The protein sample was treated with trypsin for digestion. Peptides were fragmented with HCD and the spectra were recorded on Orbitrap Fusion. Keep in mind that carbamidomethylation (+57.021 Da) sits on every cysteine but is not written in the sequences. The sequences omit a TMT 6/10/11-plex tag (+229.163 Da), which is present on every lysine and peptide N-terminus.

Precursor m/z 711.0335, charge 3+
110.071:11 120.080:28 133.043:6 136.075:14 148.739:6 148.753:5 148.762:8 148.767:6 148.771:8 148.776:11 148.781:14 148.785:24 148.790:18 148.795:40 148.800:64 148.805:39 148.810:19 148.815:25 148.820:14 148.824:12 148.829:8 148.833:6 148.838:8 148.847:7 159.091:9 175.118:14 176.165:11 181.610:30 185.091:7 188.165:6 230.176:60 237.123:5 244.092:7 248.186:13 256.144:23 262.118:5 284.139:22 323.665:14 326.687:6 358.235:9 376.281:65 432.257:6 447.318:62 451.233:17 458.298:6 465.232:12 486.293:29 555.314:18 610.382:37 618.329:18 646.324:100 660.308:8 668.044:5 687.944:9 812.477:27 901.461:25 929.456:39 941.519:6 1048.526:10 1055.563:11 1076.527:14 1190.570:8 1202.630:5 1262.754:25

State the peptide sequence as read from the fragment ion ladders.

Precursor: m/z 711.0335; charge: 3+; neutral mass: 2130.079 Da.

y series, reading in from the C-terminus, initial value water plus a proton (19.018):
y1 376.281: +357.263 = K(+229.16)
y2 447.318: +71.037 = A
y3 610.382: +163.064 = Y
y5 812.477: +202.095 = a gap that fits A + M, or T + T (order open)
y6 941.519: +129.042 = E
y7 1055.563: +114.044 = N
y8 1202.630: +147.067 = F
Interval from the last y ion to the full peptide (MH+): 928.46 = a gap (residues unknown)

With a proton (1.007) as the starting point, the b ladder from the N-terminus reads:
b1 358.235: +357.228 = Q with the terminal +229.16
b? 486.293: +128.058 = a gap that fits Q, or A + G (order open)
b? 646.324: +160.031 = C(+57.02)
b? 929.456: +283.132 = a gap that fits P + W (order open)
b? 1076.527: +147.071 = F
b? 1190.570: +114.043 = N

From these steps alone: Q<128.058>C<283.132>FNE<202.095>YAK.

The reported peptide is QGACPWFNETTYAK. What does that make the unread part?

- GA: calculated 128.059, observed 128.058
- PW: calculated 283.132, observed 283.132
- TT: calculated 202.095, observed 202.095
The whole peptide comes to 2130.061 Da, against 2130.079 measured.

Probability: 0.99
Explained peaks:
mz,ion
120.080,Imm-F
133.043,Imm-C(cam)
136.075,Imm-Y
159.091,Imm-W
358.235,b1
376.281,y1
447.318,y2
458.298,a3
486.293,b3
610.382,y3
618.329,a4
646.324,b4
812.477,y5
901.461,a6
929.456,b6
941.519,y6
1048.526,a7
1055.563,y7
1076.527,b7
1190.570,b8
1202.630,y8